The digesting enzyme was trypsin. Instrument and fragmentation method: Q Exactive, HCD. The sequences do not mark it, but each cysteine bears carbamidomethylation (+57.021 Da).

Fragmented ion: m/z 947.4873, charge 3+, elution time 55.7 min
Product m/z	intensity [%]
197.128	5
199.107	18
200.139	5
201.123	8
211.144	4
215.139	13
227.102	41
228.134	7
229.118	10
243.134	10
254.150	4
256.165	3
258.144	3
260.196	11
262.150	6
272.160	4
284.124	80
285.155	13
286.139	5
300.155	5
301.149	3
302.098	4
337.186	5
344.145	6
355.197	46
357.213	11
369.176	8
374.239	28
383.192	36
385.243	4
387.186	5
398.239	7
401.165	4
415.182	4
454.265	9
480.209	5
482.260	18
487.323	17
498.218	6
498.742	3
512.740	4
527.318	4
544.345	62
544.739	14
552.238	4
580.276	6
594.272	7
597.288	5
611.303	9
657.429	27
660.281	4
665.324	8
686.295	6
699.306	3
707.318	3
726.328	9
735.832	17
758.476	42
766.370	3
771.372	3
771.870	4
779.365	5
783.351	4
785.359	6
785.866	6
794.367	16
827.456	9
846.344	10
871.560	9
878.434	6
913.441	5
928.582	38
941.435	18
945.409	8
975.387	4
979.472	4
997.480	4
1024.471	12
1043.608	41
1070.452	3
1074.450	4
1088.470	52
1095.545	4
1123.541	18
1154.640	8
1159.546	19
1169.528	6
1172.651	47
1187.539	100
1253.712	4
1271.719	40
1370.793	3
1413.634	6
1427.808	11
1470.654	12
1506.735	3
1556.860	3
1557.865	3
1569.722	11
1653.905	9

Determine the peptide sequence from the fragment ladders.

The neutral mass of the precursor (m/z 947.4873, 3+) is 2839.440 Da.

y ladder (C-terminus first), start = water + proton (19.018):
y2 260.196: +241.178 = possibly K + L/I (order not shown)
y3 374.239: +114.043 = N
y4 487.323: +113.084 = L/I
y5 544.345: +57.022 = G
y6 657.429: +113.084 = L/I
y7 758.476: +101.047 = T
y8 871.560: +113.084 = L/I
y9 928.582: +57.022 = G
y10 1043.608: +115.026 = D
y11 1172.651: +129.043 = E
y12 1271.719: +99.068 = V
y13 1370.793: +99.074 = V
y14 1427.808: +57.015 = G
y15 1556.860: +129.052 = E
y16 1653.905: +97.045 = P
From the last y ion up to MH+: 1186.54 = an unread stretch

The b ladder begins at 1.007 (a proton) and is read from the N-terminus:
b2 243.134: +242.127 = possibly E + L/I, or K + N (order not shown)
b3 300.155: +57.021 = G
b(n) 665.324: +365.169 = an unread stretch
b(n) 794.367: +129.043 = E
b(n) 941.435: +147.068 = F
b(n) 1088.470: +147.035 = M(+15.99)
b(n) 1187.539: +99.069 = V
b(n) 1413.634: +226.095 = possibly E + P (order not shown)
b(n) 1470.654: +57.020 = G
b(n) 1569.722: +99.068 = V

Together the steps give [242.127 Da]G[365.169 Da]EFM[Oxidation]VPEGVVEDGLTLGLN[241.178 Da], with each open stretch written as its mass. L is written for L/I.

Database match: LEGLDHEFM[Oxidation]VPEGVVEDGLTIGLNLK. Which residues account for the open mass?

Gap 242.127 -> LE (242.127)
Gap 365.169 -> LDH (365.170)
Gap 241.178 -> LK (241.179)
The whole peptide comes to 2839.431 Da, against 2839.440 measured.

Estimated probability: 99%
Explained peaks:
| m/z | ion |
|---|---|
| 1187.539 | b10 |
| 284.124 | internal PEG |
| 544.345 | y5 |
| 1088.470 | b9 |
| 1172.651 | y11 |
| 758.476 | y7 |
| 1043.608 | y10 |
| 227.102 | internal PE |
| 1271.719 | y12 |
| 928.582 | y9 |
| 383.192 | internal VPEG |
| 374.239 | y3 |
| 657.429 | y6 |
| 1159.546 | a10 |
| 482.260 | internal PEGVV |
| 1123.541 | b10-64 |
| 199.107 | internal PE-28 |
| 941.435 | b8 |
| 735.832 | b13^2 |
| 487.323 | y4 |
| 794.367 | b7 |
| 544.739 | b9^2 |
| 285.155 | internal GLN |
| 215.139 | a2 |
| 1024.471 | b9-64 |
| 1470.654 | b13 |
| 1569.722 | b14 |
| 260.196 | y2 |
| 357.213 | y3-17 |
| 1427.808 | y14 |
| 243.134 | b2 |
| 229.118 | internal LD |
| 611.303 | internal PEGVVE |
| 1653.905 | y16 |
| 827.456 | y16^2 |
| 871.560 | y8 |
| 1154.640 | y11-18 |
| 201.123 | internal LD-28 |
| 665.324 | b6 |
| 398.239 | internal IGLN |
| 228.134 | internal LN |
| 594.272 | b10^2 |
| 785.866 | b14^2+i |
| 1169.528 | b10-18 |
| 1413.634 | b12 |
| 785.359 | b14^2 |
| 344.145 | internal VED |
| 197.128 | internal VP |
| 286.139 | internal GLD |
| 387.186 | internal DGLT |
| 913.441 | a8 |
| 200.139 | internal LN-28 |
| 300.155 | b3 |
| 415.182 | internal EGLD |
| 272.160 | a3 |
| 401.165 | internal VEDG |
| 385.243 | internal GLTI |
| 1253.712 | y12-18 |
| 302.098 | internal EDG |
| 527.318 | y5-17 |
| 766.370 | a7 |
| 1070.452 | b9-18 |
| 1557.865 | y15+i |
| 1370.793 | y13 |
| 1556.860 | y15 |
| 256.165 | internal GVV |
| 707.318 | b12^2 |